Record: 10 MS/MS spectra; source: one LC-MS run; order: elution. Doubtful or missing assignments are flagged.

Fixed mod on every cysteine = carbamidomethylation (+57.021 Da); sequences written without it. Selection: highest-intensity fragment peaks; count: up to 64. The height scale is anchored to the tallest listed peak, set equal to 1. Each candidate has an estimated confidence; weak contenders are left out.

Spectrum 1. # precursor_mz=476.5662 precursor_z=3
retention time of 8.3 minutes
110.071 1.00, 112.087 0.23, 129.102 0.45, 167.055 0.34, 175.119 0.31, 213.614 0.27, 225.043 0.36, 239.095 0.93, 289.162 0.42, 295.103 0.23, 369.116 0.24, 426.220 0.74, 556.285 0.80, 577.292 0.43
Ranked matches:
1. RAVNDAM[Oxidation]DIHGGR (confidence 0.80)
2. something unlisted (confidence 0.20)
Ions assigned: 110.071 = imm H, 112.087 = imm R-NH3, 175.119 = y1, 213.614 = y4^2+, 289.162 = y3, 426.220 = y4, 556.285 = b5

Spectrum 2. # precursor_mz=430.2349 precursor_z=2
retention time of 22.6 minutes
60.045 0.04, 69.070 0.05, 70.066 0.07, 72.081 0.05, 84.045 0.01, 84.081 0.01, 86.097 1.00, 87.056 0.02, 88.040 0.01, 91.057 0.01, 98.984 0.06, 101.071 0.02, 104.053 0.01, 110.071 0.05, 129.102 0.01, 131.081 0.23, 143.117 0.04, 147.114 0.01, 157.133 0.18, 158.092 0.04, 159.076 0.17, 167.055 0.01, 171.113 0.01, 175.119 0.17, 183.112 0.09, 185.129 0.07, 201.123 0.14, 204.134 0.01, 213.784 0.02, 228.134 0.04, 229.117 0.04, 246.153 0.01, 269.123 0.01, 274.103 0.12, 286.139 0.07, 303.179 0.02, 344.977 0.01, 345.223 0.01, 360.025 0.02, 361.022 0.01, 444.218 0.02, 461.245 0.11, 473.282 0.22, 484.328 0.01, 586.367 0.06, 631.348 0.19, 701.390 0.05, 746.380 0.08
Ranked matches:
1. IDGLGTQR (confidence 0.90)
PTMs: none
Intensity explained: 64%
Protein: Ureidoglycolate lyase (HYPDE_37693, N0BGE7)
Ions assigned: 84.045 = imm Q-NH3, 86.097 = imm L/I, 88.040 = imm D, 101.071 = imm Q, 131.081 = internal GT-CO, 143.117 = internal GL-CO, 158.092 = y1-NH3, 159.076 = internal GT, 171.113 = internal GL, 175.119 = y1, 201.123 = a2, 228.134 = internal GLG, 229.117 = b2, 286.139 = b3, 303.179 = y2, 444.218 = y4-NH3, 461.245 = y4, 631.348 = y6, 746.380 = y7

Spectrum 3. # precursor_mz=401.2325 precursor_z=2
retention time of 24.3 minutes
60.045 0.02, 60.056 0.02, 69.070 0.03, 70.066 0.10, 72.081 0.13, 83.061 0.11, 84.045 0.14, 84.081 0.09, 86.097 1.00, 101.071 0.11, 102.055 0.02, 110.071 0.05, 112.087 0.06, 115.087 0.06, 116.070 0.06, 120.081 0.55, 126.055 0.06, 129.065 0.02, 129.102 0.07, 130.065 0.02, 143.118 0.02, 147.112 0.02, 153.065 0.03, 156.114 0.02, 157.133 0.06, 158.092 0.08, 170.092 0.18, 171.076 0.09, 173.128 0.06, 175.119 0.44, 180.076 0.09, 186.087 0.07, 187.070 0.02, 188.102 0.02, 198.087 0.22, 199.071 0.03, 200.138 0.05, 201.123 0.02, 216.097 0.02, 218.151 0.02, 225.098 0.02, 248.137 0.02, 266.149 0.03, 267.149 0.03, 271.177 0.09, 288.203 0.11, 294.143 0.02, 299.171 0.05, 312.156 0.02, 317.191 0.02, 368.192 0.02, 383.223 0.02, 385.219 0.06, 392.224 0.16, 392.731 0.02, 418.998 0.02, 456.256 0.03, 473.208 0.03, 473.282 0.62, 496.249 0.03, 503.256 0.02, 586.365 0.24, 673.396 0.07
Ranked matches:
1. TNINAIR (confidence 0.45)
2. something unlisted (confidence 0.55)
Ions assigned: 86.097 = imm L/I, 112.087 = imm R-NH3, 158.092 = y1-NH3, 175.119 = y1, 186.087 = internal NA, 188.102 = a2, 198.087 = b2-H2O, 199.071 = b2-NH3, 216.097 = b2, 271.177 = y2-NH3, 288.203 = y2, 299.171 = internal INA, 312.156 = b3-NH3, 392.224 = prec-H2O^2+, 456.256 = y4-NH3, 473.282 = y4, 496.249 = b5-H2O, 586.365 = y5

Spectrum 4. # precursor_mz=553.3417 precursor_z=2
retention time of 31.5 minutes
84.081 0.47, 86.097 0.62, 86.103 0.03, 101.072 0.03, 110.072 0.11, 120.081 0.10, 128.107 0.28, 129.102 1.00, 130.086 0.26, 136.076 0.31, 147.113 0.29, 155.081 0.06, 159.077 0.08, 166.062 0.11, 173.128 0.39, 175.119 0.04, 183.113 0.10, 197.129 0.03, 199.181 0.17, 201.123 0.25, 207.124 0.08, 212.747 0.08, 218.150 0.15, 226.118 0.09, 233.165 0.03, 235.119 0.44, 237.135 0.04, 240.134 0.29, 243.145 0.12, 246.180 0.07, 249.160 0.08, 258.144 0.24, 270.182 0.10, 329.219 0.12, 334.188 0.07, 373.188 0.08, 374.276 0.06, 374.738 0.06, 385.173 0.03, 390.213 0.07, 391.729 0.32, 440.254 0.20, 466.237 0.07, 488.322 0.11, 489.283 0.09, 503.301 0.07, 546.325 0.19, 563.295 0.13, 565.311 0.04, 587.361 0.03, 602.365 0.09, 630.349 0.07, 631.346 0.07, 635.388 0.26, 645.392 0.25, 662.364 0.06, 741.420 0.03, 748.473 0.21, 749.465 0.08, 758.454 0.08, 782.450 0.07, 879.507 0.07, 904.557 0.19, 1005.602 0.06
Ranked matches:
1. VTGVIFNKVK as its M+1 isotope (confidence 0.90)
PTMs: none
Intensity explained: 54%
Ions assigned: 84.081 = imm K-NH3, 86.097 = imm L/I, 120.081 = imm F, 129.102 = y1-H2O, 130.086 = y1-NH3, 147.113 = y1, 173.128 = a2, 183.113 = b2-H2O, 201.123 = b2, 240.134 = b3-H2O, 246.180 = y2, 258.144 = b3, 270.182 = internal GVI, 374.276 = y3, 374.738 = y6^2+, 390.213 = internal FNK, 488.322 = y4, 489.283 = internal FNKV, 503.301 = y9^2+, 635.388 = y5, 748.473 = y6, 904.557 = y8, 1005.602 = y9

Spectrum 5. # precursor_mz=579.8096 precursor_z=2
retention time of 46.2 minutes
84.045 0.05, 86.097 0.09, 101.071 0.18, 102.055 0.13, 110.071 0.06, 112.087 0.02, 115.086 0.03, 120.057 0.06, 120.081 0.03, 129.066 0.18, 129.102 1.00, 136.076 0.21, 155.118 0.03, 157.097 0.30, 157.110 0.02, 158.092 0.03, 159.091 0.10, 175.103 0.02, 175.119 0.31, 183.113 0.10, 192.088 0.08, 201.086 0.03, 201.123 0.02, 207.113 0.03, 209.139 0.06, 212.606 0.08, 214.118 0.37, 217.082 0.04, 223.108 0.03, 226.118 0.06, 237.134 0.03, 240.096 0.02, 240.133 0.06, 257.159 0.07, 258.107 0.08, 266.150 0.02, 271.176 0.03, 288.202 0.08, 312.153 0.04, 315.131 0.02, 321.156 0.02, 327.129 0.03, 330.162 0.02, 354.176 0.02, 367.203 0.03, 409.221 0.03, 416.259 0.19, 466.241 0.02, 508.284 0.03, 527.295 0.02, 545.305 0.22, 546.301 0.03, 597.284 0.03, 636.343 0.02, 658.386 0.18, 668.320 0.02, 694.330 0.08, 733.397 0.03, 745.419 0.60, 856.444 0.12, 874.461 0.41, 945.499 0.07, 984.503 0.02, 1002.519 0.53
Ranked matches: none found

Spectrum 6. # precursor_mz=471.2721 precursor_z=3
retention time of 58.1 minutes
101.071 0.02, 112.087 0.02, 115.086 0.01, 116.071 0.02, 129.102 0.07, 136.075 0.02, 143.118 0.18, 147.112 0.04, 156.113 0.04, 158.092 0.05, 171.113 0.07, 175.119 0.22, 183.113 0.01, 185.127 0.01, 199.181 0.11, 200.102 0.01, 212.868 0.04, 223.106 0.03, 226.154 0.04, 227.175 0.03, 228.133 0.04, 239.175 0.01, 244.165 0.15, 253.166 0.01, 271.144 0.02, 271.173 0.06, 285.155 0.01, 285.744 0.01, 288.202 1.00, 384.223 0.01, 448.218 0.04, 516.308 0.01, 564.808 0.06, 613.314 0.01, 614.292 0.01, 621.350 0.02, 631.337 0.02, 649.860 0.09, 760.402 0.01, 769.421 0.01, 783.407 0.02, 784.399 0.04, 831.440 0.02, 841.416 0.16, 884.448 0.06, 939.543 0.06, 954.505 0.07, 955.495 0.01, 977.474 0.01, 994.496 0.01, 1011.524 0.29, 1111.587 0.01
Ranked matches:
1. IGLGGLGGRDLDLR (confidence 0.95)
PTMs: none
Intensity explained: 56%
Protein: Glucan biosynthesis protein D (mdoD, N0BCG2)
Ions assigned: 112.087 = imm R-NH3, 143.118 = a2, 158.092 = y1-NH3, 171.113 = b2, 175.119 = y1, 228.133 = internal GLG, 271.173 = y2-NH3, 285.155 = internal GLGG, 288.202 = y2, 516.308 = y4, 564.808 = y11^2+, 621.350 = y12^2+, 631.337 = y5, 649.860 = y13^2+, 769.421 = y6-H2O, 884.448 = y8-NH3, 1111.587 = y11-NH3

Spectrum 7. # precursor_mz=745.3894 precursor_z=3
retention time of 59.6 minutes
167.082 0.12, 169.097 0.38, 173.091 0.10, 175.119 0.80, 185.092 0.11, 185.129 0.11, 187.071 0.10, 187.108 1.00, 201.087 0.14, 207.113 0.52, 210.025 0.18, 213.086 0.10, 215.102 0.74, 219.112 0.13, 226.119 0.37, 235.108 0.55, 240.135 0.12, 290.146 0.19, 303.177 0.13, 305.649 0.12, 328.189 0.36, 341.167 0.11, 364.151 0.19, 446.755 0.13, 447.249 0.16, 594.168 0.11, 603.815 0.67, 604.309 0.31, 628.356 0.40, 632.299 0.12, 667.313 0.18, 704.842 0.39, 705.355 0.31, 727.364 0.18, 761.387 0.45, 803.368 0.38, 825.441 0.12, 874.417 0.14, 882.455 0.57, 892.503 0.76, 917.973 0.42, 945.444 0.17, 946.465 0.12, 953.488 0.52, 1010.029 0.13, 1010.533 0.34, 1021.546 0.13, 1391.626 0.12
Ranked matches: not identified

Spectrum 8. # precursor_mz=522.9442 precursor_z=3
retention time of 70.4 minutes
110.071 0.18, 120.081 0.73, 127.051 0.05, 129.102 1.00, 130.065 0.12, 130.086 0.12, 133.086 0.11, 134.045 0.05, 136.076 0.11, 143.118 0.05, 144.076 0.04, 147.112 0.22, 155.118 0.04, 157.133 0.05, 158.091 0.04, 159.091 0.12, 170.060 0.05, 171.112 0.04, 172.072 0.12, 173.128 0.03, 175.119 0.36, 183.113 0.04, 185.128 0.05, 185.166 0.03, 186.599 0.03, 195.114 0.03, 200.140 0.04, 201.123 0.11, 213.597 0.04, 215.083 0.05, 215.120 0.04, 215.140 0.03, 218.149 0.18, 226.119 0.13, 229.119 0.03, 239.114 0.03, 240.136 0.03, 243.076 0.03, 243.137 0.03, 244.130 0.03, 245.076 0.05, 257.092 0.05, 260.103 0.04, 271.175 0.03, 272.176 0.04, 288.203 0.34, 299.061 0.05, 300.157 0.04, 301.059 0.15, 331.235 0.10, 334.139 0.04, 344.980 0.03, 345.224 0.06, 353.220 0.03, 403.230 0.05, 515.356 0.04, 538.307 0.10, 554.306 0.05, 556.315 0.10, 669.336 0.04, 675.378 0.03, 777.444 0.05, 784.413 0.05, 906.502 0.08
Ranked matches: none found

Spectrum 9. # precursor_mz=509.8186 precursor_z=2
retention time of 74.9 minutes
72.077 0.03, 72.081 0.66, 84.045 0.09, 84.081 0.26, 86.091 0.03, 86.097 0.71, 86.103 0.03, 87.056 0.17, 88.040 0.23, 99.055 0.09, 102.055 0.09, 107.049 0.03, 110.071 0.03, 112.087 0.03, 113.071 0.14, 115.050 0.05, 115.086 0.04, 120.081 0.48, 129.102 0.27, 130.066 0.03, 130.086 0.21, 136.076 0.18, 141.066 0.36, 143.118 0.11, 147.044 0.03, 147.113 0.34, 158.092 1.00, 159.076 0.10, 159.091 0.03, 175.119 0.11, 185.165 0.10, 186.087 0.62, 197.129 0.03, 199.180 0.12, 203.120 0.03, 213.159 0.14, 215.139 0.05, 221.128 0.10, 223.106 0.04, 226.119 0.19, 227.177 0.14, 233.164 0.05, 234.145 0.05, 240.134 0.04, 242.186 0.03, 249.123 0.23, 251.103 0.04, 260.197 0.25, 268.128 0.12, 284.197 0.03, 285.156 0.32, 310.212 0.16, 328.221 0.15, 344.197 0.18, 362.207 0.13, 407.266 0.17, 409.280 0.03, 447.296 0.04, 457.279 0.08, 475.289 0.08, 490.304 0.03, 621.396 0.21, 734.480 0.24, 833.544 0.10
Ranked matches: none found

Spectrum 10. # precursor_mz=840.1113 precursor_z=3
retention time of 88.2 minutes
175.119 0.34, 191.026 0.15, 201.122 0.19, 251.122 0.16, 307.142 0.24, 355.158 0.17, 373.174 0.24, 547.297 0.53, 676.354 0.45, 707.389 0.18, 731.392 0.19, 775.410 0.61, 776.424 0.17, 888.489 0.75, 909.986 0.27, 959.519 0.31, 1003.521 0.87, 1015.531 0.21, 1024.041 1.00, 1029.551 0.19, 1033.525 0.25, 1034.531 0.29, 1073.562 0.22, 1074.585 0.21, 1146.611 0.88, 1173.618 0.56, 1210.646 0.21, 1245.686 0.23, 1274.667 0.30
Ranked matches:
1. VGDTVEVYLERVENALGEAVLSR (confidence 0.90)
PTMs: none
Intensity explained: 32%
Ions assigned: 175.119 = y1, 355.158 = b4-H2O, 373.174 = b4, 707.389 = y13^2+, 731.392 = y7, 909.986 = y16^2+, 959.519 = y17^2+, 1015.531 = y18-NH3^2+, 1024.041 = y18^2+, 1029.551 = y10, 1073.562 = y19^2+
Likely also present: LQVEHPVTELVTGIDLVEQMIR, 3+, precursor 840.46. Ions: 547.297 = y4, 775.410 = y6, 888.489 = y7, 1003.521 = y8, 1033.525 = b9, 1146.611 = b10, 1173.618 = y10, 1245.686 = b11, 1274.667 = y11

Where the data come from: Sample organism: Hyphomicrobium sp. MC8b. Experimental condition: strain: MC8b; material: cells; medium: mineral minimal medium; time: exponential phase; genome: PRJEB40967. Protease: trypsin. Run on Q Exactive HF.